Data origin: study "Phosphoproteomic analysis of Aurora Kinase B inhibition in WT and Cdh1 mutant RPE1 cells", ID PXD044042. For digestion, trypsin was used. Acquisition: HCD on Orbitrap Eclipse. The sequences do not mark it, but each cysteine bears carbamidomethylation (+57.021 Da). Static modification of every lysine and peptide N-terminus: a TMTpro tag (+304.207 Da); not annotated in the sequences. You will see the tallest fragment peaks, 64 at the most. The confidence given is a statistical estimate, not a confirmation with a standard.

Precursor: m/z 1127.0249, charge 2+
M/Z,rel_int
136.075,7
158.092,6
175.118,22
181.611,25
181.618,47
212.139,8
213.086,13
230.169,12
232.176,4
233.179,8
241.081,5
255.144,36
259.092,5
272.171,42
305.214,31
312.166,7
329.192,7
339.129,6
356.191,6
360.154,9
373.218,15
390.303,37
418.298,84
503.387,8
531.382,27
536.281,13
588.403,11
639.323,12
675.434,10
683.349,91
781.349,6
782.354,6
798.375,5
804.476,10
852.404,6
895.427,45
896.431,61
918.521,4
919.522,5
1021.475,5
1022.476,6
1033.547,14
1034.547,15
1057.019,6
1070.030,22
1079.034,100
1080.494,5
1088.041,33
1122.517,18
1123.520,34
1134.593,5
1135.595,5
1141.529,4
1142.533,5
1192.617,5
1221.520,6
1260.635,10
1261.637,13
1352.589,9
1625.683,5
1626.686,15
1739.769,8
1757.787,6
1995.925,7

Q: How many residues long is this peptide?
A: 17 residues in total.

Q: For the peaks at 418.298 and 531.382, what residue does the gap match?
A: It works out to 113.084, which fits leucine or isoleucine (L/I) (residue mass 113.084).

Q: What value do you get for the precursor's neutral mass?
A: 2252.035 Da [(m/z − 1.00728) × 2].

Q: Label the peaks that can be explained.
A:
  175.118 y1 +R
  272.171 y2 +P
  373.218 y3 +T
  536.281 y4 +Y
  683.349 y5 +F
  798.375 y6 +D
  895.427 y7 +P
  418.298 b1 +L
  531.382 b2 +L
  588.403 b3 +G
  675.434 b4 +S
  804.476 b5 +E
  918.521 b6 +N
  1033.547 b7 +D
  1134.593 b8 +T
  158.092 y1-NH3
  255.144 y2-NH3
  356.191 y3-NH3
  781.349 y6-NH3
  1021.475 y9-H3PO4
  1122.517 y10-H3PO4
  1260.635 b10-H3PO4
  390.303 a1
  503.387 a2
  213.086 int PD
  360.154 int PDF
  136.075 immonium Y
  305.214 whole tag
  919.522 b6 iso1
  1022.476 y9-H3PO4 iso1
  1034.547 b7 iso1
  1135.595 b8 iso1
  1261.637 b10-H3PO4 iso1

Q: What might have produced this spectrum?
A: LLGSENDTGS[Phospho]PDFYTPR, 0.99

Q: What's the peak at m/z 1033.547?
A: m/z: 1033.547 | Ion: b7 | Description: the first 7 residues (LLGSEND), charge 1+

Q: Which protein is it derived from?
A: FERM domain-containing protein 4A (FRMD4A, Q9P2Q2), residues 718 to 734.

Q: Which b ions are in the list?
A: b1, b2, b3, b4, b5, b6, b7 and b8.